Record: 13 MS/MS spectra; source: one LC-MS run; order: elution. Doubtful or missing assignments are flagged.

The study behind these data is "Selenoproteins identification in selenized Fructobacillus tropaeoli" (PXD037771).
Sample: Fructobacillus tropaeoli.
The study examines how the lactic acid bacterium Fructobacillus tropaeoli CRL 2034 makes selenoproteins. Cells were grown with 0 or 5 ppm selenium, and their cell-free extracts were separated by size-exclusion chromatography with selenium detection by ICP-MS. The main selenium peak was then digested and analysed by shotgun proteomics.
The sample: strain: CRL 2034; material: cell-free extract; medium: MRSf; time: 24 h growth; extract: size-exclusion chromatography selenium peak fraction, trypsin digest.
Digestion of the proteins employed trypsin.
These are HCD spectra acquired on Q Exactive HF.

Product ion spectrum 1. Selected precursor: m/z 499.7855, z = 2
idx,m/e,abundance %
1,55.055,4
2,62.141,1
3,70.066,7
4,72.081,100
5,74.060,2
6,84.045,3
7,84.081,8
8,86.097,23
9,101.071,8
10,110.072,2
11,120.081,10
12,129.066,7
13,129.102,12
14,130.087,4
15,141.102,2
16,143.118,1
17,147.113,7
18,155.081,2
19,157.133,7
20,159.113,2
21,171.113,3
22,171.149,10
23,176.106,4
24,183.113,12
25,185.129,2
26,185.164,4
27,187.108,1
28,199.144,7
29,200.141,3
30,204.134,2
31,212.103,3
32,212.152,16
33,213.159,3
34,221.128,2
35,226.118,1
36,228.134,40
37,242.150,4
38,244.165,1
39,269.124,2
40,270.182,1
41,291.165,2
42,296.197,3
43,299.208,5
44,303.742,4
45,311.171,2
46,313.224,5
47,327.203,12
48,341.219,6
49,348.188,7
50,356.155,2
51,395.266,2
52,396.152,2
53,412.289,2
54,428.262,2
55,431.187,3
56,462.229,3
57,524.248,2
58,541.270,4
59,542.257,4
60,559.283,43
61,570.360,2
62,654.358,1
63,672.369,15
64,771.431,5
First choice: GAVVLPNGSGK
Est. probability: 0.99
Other candidates: none close
Molecular formula: C43H75N13O14
Explained intensity: 76%
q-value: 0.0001
Interpreted peaks:
- 147.113: y1
- 204.134: y2
- 291.165: y3
- 348.188: y4
- 462.229: y5
- 559.283: y6
- 672.369: y7
- 771.431: y8
- 129.066: b2
- 228.134: b3
- 327.203: b4
- 129.102: y1-18
- 130.087: y1-17
- 187.108: y2-17
- 541.270: y6-18
- 542.257: y6-17
- 654.358: y7-18
- 101.071: a2
- 200.141: a3
- 299.208: a4
- 143.118: AV-28 internal
- 171.113: AV internal
- 171.149: VV-28 internal
- 185.164: VL-28 internal
- 199.144: VV internal
- 212.103: PN internal
- 213.159: VL internal
- 269.124: PNG internal
- 270.182: AVV internal
- 356.155: PNGS internal
- 70.066: immonium P
- 72.081: immonium V
- 84.081: immonium K-17
- 86.097: immonium L/I

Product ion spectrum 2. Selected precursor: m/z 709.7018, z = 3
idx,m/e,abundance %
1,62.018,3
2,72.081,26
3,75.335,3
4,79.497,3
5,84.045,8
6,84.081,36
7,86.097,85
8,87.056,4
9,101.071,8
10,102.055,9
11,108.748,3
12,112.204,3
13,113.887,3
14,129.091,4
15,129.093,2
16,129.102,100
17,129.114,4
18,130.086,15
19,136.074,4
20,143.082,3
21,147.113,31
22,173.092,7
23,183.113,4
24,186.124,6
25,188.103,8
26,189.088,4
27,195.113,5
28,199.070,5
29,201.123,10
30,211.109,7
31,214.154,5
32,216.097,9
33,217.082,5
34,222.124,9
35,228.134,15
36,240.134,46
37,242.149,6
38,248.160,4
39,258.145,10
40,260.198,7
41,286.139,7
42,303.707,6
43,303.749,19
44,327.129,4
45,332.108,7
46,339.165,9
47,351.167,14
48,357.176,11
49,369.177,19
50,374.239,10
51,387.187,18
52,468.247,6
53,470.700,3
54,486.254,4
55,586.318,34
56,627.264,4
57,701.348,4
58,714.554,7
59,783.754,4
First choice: EKEVQLASEDLNGKPDNIK
Est. probability: 0.90
Other candidates: none close
Molecular formula: C90H151N25O34
Explained intensity: 77%
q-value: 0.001
Interpreted peaks:
- 147.113: y1
- 260.198: y2
- 374.239: y3
- 586.318: y5
- 258.145: b2
- 387.187: b3
- 486.254: b4
- 129.102: y1-18
- 130.086: y1-17
- 240.134: b2-18
- 369.177: b3-18
- 468.247: b4-18
- 102.055: a1
- 186.124: GK internal
- 189.088: SE-28 internal
- 199.070: SE-18 internal
- 214.154: QL-28 internal
- 217.082: SE internal
- 228.134: VQ internal
- 242.149: QL internal
- 327.129: PDN internal
- 332.108: SED internal
- 339.165: EVQ-18 internal
- 357.176: EVQ internal
- 72.081: immonium V
- 84.045: immonium E-18
- 84.081: immonium K-17
- 86.097: immonium L/I
- 87.056: immonium N
- 101.071: immonium Q

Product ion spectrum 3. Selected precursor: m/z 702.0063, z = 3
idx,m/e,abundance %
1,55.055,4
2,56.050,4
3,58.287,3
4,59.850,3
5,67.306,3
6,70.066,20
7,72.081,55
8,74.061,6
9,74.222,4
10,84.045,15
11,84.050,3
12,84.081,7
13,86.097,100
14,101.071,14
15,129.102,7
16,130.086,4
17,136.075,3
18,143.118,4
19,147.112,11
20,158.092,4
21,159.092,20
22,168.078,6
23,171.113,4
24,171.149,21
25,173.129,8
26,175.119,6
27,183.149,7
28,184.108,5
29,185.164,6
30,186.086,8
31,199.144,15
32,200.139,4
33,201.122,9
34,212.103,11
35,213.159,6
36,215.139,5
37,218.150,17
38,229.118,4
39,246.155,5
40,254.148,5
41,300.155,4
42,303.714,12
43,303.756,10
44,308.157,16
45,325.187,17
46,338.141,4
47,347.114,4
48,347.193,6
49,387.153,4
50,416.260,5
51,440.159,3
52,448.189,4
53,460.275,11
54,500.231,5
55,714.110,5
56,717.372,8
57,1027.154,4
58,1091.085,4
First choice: QGISM(ox)HM(ox)QTLVEAADLEAK
Est. probability: 0.90
Other candidates: none close
Molecular formula: C87H146N24O32S2
Explained intensity: 57%
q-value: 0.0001
Interpreted peaks:
- 147.112: y1
- 74.061: y1^2+
- 218.150: y2
- 347.193: y3
- 460.275: y4
- 717.372: y7
- 186.086: b2
- 129.102: y1-18
- 130.086: y1-17
- 200.139: y2-18
- 201.122: y2-17
- 168.078: b2-18
- 101.071: a1
- 158.092: a2
- 143.118: GI-28 internal
- 171.113: GI internal
- 185.164: LV-28 internal
- 213.159: LV internal
- 215.139: TL internal
- 229.118: VE internal
- 300.155: VEA internal
- 387.153: EAAD internal
- 72.081: immonium V
- 84.045: immonium E-18
- 84.081: immonium K-17
- 86.097: immonium L/I

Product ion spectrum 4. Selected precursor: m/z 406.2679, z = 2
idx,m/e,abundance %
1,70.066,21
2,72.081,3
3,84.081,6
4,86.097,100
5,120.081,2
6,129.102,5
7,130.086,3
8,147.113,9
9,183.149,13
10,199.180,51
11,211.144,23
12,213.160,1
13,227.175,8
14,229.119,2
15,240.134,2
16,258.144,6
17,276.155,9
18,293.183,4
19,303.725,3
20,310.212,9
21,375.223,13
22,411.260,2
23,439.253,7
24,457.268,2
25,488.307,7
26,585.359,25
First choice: LLPLVEK
Est. probability: 0.99
Other candidates: none close
Molecular formula: C39H70N8O10
Explained intensity: 97%
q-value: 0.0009
Interpreted peaks:
- 147.113: y1
- 276.155: y2
- 375.223: y3
- 488.307: y4
- 585.359: y5
- 293.183: y5^2+
- 227.175: b2
- 129.102: y1-18
- 130.086: y1-17
- 258.144: y2-18
- 199.180: a2
- 183.149: LP-28 internal
- 211.144: LP internal
- 213.160: LV internal
- 229.119: VE internal
- 310.212: PLV internal
- 439.253: PLVE internal
- 70.066: immonium P
- 72.081: immonium V
- 84.081: immonium K-17
- 86.097: immonium L/I

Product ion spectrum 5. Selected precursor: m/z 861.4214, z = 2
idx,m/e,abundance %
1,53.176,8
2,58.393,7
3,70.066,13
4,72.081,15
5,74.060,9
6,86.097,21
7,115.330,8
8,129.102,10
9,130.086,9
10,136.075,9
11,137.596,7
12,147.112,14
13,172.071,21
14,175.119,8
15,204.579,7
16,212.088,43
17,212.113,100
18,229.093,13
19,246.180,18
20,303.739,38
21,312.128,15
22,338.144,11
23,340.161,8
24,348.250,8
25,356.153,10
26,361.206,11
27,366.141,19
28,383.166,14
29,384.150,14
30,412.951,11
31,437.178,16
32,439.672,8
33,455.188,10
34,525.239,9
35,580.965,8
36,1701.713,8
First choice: NGGTAAYIDAENALDVK
Est. probability: 0.90
Other candidates: none close
Molecular formula: C73H116N20O28
Explained intensity: 37%
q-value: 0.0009
Interpreted peaks:
- 147.112: y1
- 246.180: y2
- 361.206: y3
- 172.071: b2
- 229.093: b3
- 129.102: y1-18
- 130.086: y1-17
- 312.128: b4-18
- 383.166: b5-18
- 384.150: b5-17
- 455.188: b6-17
- 72.081: immonium V
- 74.060: immonium T
- 86.097: immonium L/I
- 136.075: immonium Y

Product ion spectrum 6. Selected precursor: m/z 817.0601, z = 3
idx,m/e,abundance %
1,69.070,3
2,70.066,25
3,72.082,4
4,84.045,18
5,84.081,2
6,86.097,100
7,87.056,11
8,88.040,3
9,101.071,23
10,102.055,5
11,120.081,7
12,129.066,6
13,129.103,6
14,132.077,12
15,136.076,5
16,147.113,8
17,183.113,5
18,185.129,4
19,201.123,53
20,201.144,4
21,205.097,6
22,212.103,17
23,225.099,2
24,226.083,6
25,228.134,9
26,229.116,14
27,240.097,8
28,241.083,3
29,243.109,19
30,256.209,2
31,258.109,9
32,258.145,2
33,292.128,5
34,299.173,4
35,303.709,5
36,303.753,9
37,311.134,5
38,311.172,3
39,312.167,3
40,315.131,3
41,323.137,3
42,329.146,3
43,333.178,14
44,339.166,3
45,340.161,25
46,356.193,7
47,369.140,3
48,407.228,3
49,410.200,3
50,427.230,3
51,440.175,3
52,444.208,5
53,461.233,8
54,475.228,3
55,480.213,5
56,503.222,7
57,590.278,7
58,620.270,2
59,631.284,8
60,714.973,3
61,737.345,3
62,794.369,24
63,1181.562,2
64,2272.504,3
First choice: DLPNQYQEQALNQIGFEQGEK
Est. probability: 0.90
Other candidates: none close
Molecular formula: C106H161N29O38
Explained intensity: 82%
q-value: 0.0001
Interpreted peaks:
- 147.113: y1
- 333.178: y3
- 461.233: y4
- 590.278: y5
- 737.345: y6
- 794.369: y7
- 229.116: b2
- 129.103: y1-18
- 258.145: y2-18
- 444.208: y4-17
- 88.040: a1
- 201.123: a2
- 185.129: AL internal
- 205.097: GF internal
- 212.103: PN internal
- 228.134: LN internal
- 240.097: QE-18 internal
- 243.109: NQ internal
- 258.109: QE internal
- 292.128: QY internal
- 299.173: ALN internal
- 311.134: EQA-18 internal
- 315.131: EQG internal
- 329.146: EQA internal
- 340.161: PNQ internal
- 356.193: LNQ internal
- 427.230: QALN internal
- 503.222: PNQY internal
- 631.284: PNQYQ internal
- 70.066: immonium P
- 84.045: immonium E-18
- 84.081: immonium K-17
- 86.097: immonium L/I
- 87.056: immonium N
- 101.071: immonium Q
- 102.055: immonium E
- 120.081: immonium F
- 136.076: immonium Y

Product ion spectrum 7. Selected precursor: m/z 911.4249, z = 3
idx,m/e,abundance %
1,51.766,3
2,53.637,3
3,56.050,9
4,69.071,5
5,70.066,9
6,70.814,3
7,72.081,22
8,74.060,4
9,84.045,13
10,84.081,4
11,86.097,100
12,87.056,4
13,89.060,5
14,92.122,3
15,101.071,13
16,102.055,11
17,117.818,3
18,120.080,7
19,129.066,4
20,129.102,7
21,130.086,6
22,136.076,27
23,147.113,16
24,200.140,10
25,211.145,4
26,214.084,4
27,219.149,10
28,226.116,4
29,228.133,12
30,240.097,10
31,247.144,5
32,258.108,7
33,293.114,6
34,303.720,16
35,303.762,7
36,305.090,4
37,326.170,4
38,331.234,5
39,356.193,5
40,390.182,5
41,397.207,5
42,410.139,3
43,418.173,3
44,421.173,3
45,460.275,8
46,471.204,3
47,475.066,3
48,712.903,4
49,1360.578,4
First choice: VFM(ox)DTETYEQINISDDNLQEALK
Est. probability: 0.60
Other candidates: none close
Interpreted peaks:
- 147.113: y1
- 74.060: y1^2+
- 331.234: y3
- 460.275: y4
- 247.144: b2
- 129.102: y1-18
- 130.086: y1-17
- 219.149: a2
- 200.140: IN-28 internal
- 228.133: IN internal
- 240.097: EQ-18 internal
- 258.108: EQ internal
- 293.114: YE internal
- 356.193: QIN internal
- 410.139: FM(ox)D internal
- 421.173: YEQ internal
- 72.081: immonium V
- 84.045: immonium E-18
- 84.081: immonium K-17
- 86.097: immonium L/I
- 87.056: immonium N
- 101.071: immonium Q
- 102.055: immonium E
- 120.080: immonium F
- 136.076: immonium Y

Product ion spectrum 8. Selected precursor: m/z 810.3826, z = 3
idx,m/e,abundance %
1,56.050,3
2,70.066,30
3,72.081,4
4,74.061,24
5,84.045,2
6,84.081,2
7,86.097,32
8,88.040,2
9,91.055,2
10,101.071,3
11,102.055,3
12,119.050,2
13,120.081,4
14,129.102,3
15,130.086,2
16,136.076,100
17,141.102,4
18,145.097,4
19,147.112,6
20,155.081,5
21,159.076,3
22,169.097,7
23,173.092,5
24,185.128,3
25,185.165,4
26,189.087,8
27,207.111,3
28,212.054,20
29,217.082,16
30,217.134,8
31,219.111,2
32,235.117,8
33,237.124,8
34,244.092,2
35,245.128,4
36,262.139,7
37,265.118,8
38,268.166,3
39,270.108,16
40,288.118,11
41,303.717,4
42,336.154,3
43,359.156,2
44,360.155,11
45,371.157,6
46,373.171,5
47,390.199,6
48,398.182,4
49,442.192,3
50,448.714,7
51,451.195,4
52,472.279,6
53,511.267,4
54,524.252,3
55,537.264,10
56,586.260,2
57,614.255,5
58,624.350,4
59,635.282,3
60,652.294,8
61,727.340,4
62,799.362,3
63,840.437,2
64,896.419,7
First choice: SESFTGEFQLAQQEVMAVANDK
Est. probability: 0.60
Other candidates: none close
Interpreted peaks:
- 147.112: y1
- 74.061: y1^2+
- 262.139: y2
- 217.082: b2
- 129.102: y1-18
- 130.086: y1-17
- 359.156: y3-17
- 189.087: a2
- 270.108: TGE-18 internal
- 288.118: TGE internal
- 336.154: SFT internal
- 72.081: immonium V
- 84.045: immonium E-18
- 84.081: immonium K-17
- 86.097: immonium L/I
- 88.040: immonium D
- 101.071: immonium Q
- 102.055: immonium E
- 120.081: immonium F

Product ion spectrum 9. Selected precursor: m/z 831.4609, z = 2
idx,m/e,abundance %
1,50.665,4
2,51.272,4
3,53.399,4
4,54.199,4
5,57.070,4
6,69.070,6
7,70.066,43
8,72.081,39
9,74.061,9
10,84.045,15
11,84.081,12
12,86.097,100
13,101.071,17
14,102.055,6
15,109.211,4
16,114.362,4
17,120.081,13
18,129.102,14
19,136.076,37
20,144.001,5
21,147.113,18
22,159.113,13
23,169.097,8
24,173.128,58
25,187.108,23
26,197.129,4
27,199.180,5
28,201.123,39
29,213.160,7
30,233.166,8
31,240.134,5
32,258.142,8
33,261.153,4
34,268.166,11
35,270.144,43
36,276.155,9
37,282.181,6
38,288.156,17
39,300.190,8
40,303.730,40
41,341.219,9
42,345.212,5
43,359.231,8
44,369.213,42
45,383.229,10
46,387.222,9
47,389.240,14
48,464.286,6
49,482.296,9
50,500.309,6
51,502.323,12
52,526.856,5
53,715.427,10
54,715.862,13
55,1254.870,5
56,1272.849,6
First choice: TVSVLFGDGAGGVLLEK
Est. probability: 0.99
Other candidates: none close
Molecular formula: C75H124N18O24
Explained intensity: 67%
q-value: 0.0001
Interpreted peaks:
- 147.113: y1
- 276.155: y2
- 389.240: y3
- 502.323: y4
- 201.123: b2
- 288.156: b3
- 387.222: b4
- 500.309: b5
- 129.102: y1-18
- 258.142: y2-18
- 270.144: b3-18
- 369.213: b4-18
- 482.296: b5-18
- 74.061: a1
- 173.128: a2
- 359.231: a4
- 159.113: VS-28 internal
- 169.097: VS-18 internal
- 187.108: VS internal
- 213.160: VL internal
- 282.181: SVL-18 internal
- 300.190: SVL internal
- 72.081: immonium V
- 84.045: immonium E-18
- 84.081: immonium K-17
- 86.097: immonium L/I
- 102.055: immonium E
- 120.081: immonium F

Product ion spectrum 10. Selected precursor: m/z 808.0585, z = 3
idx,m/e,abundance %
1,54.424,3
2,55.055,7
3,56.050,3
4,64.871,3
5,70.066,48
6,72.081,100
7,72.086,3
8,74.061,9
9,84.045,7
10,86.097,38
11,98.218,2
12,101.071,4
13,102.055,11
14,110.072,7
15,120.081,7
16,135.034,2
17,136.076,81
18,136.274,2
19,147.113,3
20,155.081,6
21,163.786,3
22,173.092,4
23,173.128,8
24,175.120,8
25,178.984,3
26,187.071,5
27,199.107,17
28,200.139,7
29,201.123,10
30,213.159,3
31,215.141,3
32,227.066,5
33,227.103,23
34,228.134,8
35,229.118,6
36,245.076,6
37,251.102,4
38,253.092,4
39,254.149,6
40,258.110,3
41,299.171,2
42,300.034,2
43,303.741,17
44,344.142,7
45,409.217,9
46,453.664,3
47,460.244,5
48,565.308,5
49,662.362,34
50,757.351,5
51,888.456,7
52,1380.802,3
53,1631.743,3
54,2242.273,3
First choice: IDLHDYVATVEDYPEPGVSFR
Est. probability: 0.90
Other candidates: none close
Molecular formula: C110H160N26O36
Explained intensity: 80%
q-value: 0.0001
Interpreted peaks:
- 175.120: y1
- 409.217: y3
- 565.308: y5
- 662.362: y6
- 888.456: y8
- 229.118: b2
- 757.351: b6
- 1631.743: b14
- 201.123: a2
- 155.081: PG internal
- 173.092: AT internal
- 199.107: PE-28 internal
- 227.066: ED-18 internal
- 227.103: PE internal
- 245.076: ED internal
- 253.092: HD internal
- 254.149: PGV internal
- 344.142: VED internal
- 70.066: immonium P
- 72.081: immonium V
- 74.061: immonium T
- 84.045: immonium E-18
- 86.097: immonium L/I
- 102.055: immonium E
- 110.072: immonium H
- 120.081: immonium F
- 136.076: immonium Y

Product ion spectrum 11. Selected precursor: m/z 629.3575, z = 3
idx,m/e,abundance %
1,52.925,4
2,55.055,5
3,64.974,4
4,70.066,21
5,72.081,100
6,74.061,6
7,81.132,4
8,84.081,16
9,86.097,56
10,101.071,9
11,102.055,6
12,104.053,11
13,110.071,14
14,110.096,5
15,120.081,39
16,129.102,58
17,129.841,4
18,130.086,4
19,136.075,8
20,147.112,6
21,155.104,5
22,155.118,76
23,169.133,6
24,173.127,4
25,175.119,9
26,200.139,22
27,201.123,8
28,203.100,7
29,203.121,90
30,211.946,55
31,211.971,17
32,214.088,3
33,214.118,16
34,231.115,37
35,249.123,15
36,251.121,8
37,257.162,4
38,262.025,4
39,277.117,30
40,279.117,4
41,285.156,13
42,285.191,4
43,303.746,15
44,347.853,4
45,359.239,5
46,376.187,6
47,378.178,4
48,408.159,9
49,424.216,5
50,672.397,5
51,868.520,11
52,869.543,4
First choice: VMFEVGGVAKPVALEALR
Est. probability: 0.90
Other candidates: none close
Molecular formula: C86H144N22O23S
Explained intensity: 60%
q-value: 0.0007
Interpreted peaks:
- 175.119: y1
- 359.239: y3
- 672.397: y6
- 868.520: y8
- 231.115: b2
- 378.178: b3
- 203.121: a2
- 200.139: AK internal
- 214.118: VGG internal
- 249.123: FE-28 internal
- 251.121: MF-28 internal
- 277.117: FE internal
- 279.117: MF internal
- 285.156: GGVA internal
- 376.187: FEV internal
- 408.159: MFE internal
- 70.066: immonium P
- 72.081: immonium V
- 84.081: immonium K-17
- 86.097: immonium L/I
- 102.055: immonium E
- 104.053: immonium M
- 120.081: immonium F

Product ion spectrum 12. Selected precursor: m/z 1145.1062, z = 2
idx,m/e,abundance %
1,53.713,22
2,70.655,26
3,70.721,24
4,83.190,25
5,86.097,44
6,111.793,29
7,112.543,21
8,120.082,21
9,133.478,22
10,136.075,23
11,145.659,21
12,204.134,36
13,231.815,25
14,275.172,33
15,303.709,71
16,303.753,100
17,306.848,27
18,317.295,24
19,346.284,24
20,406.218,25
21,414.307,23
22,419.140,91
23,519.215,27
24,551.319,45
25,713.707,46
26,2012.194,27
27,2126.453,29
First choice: SSDEVQVGNLLTVEPGIYLAGK
Est. probability: 0.60
Other candidates: none close
Interpreted peaks:
- 204.134: y2
- 275.172: y3
- 551.319: y5
- 419.140: b4
- 86.097: immonium L/I
- 136.075: immonium Y

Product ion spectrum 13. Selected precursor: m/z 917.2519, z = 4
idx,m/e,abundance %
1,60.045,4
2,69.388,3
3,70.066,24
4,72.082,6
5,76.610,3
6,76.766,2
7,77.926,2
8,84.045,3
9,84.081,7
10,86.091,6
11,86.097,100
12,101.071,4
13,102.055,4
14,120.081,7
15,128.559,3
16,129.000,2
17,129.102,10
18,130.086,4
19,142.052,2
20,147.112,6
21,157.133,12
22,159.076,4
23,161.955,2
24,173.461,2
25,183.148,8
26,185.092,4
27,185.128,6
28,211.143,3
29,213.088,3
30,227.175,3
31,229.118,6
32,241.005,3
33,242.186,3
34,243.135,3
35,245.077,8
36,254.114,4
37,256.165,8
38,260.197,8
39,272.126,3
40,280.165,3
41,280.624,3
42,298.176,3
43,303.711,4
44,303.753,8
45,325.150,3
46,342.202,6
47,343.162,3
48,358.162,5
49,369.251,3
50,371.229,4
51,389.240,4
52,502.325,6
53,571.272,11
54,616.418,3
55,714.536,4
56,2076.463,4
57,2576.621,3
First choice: ALALKPDILLLDEPSSALDPISSAQFEDTLLELK
Est. probability: 0.60
Other candidates: none close
Interpreted peaks:
- 147.112: y1
- 260.197: y2
- 389.240: y3
- 502.325: y4
- 185.128: b2
- 256.165: b3
- 369.251: b4
- 129.102: y1-18
- 130.086: y1-17
- 242.186: y2-18
- 371.229: y3-18
- 157.133: a2
- 159.076: SA internal
- 183.148: PI-28 internal
- 185.092: PS internal
- 211.143: PI internal
- 213.088: PD internal
- 227.175: IL internal
- 229.118: DI internal
- 243.135: LE internal
- 245.077: DE internal
- 254.114: PSS-18 internal
- 272.126: PSS internal
- 280.165: PIS-18 internal
- 298.176: PIS internal
- 342.202: DIL internal
- 343.162: PSSA internal
- 358.162: LDE internal
- 571.272: PSSALD internal
- 60.045: immonium S
- 70.066: immonium P
- 84.045: immonium E-18
- 84.081: immonium K-17
- 86.097: immonium L/I
- 101.071: immonium Q
- 102.055: immonium E
- 120.081: immonium F